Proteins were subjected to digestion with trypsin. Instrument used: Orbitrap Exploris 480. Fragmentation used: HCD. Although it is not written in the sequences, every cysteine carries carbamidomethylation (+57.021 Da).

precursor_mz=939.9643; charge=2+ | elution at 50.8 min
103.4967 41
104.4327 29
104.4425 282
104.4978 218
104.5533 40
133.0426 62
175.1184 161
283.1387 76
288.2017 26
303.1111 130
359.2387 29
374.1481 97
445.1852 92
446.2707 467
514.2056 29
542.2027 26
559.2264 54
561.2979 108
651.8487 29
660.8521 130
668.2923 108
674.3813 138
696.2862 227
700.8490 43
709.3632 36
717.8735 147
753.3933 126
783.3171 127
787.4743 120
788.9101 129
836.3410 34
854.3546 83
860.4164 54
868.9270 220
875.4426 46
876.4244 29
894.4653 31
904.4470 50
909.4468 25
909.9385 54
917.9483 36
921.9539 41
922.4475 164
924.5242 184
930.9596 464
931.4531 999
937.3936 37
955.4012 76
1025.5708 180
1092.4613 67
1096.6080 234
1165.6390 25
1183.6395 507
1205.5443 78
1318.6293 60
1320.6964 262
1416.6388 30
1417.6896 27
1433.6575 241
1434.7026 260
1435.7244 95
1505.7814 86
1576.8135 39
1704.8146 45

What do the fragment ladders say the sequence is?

The precursor ion at m/z 939.9643 carries charge 2+, so its neutral mass is 1877.914 Da.

y fragments, read from the C-terminus, starting with one water and one proton (19.018):
y1 175.1184: +156.1006 = R
y2 288.2017: +113.0833 = L/I
y3 359.2387: +71.0370 = A
y4 446.2707: +87.0320 = S
y5 561.2979: +115.0272 = D
y6 674.3813: +113.0834 = L/I
y8 924.5242: +250.1429 = possibly H + L/I
y9 1025.5708: +101.0466 = T
y10 1096.6080: +71.0372 = A
y11 1183.6395: +87.0315 = S
y12 1320.6964: +137.0569 = H
y14 1505.7814: +185.0850 = possibly A + N, or G + Q
y15 1576.8135: +71.0321 = A
From the last y ion to the whole peptide (MH+): 302.11 = a gap (residues unknown)

b series, reading in from the N-terminus, initial value a proton (1.007):
b 303.1111: +302.1038 = a gap (residues unknown)
b 374.1481: +71.0370 = A
b 445.1852: +71.0371 = A
b 559.2264: +114.0412 = N
b 696.2862: +137.0598 = H
b 783.3171: +87.0309 = S
b 854.3546: +71.0375 = A
b 955.4012: +101.0466 = T
b 1092.4613: +137.0601 = H
b 1205.5443: +113.0830 = L/I
b 1318.6293: +113.0850 = L/I
b 1433.6575: +115.0282 = D
b 1704.8146: +271.1571 = a gap (residues unknown)
From the final b ion to the full peptide (MH+, water subtracted): 156.10 = R

Combined: [302.1038]AANHSATHLLDSALR. These steps give only the mass of each gap. Read L as L or I.

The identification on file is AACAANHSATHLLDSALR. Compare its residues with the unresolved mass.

302.1038: AAC(cam), 302.105 by calculation
The whole peptide comes to 1877.917 Da, against 1877.914 measured.

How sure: 0.99
Ion assignments: 133.0426 = imm. C(cam) | 175.1184 = y1 | 288.2017 = y2 | 303.1111 = b3 | 359.2387 = y3 | 374.1481 = b4 | 445.1852 = b5 | 446.2707 = y4 | 542.2027 = b6-NH3 | 559.2264 = b6 | 561.2979 = y5 | 651.8487 = y12-H2O^2 | 660.8521 = y12^2 | 668.2923 = a7 | 674.3813 = y6 | 696.2862 = b7 | 709.3632 = y13-NH3^2 | 717.8735 = y13^2 | 753.3933 = y14^2 | 783.3171 = b8 | 788.9101 = y15^2 | 836.3410 = b9-H2O | 854.3546 = b9 | 860.4164 = y16-NH3^2 | 868.9270 = y16^2 | 904.4470 = y17^2 | 924.5242 = y8 | 930.9596 = precursor-H2O^2 | 931.4531 = precursor-NH3^2 | 937.3936 = b10-H2O | 955.4012 = b10 | 1025.5708 = y9 | 1092.4613 = b11 | 1096.6080 = y10 | 1165.6390 = y11-H2O | 1183.6395 = y11 | 1205.5443 = b12 | 1318.6293 = b13 | 1320.6964 = y12 | 1416.6388 = b14-NH3 | 1433.6575 = b14 | 1505.7814 = y14 | 1576.8135 = y15 | 1704.8146 = b17